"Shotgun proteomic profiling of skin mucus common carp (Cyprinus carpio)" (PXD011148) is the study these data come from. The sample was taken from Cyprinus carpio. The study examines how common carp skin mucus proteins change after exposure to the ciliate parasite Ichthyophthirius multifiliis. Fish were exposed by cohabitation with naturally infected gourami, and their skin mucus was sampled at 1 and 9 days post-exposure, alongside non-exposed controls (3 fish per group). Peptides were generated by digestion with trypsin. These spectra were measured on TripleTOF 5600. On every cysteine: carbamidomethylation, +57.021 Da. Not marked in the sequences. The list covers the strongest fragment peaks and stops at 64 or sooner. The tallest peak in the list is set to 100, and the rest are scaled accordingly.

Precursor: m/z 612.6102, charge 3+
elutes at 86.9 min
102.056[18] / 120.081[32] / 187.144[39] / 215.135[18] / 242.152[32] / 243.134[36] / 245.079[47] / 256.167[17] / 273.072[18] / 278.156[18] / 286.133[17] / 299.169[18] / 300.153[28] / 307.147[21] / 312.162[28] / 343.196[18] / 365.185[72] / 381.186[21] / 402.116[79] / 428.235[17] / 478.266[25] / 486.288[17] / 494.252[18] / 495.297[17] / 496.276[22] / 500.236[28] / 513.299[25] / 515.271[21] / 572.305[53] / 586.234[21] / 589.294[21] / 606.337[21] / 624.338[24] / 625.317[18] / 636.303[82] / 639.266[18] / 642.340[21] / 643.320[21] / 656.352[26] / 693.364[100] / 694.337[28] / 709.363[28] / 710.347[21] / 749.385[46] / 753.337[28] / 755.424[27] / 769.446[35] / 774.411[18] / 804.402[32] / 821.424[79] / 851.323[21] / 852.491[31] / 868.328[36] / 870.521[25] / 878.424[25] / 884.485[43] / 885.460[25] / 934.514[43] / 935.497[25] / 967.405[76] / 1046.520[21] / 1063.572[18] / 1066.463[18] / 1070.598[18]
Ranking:
1. [+42.0106]-DDEIAALVVDNGSGMCK [0.99]
Monoisotopic mass: 1834.8077 Da | Matched intensity: 18% | Cleavages seen: 8 of 16 | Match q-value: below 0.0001
Assigned peaks:
307.147: y2
639.266: y6
868.328: y8
967.405: y9
1066.463: y10
273.072: b2
402.116: b3
586.234: b5
245.079: a2
102.056: imm(E)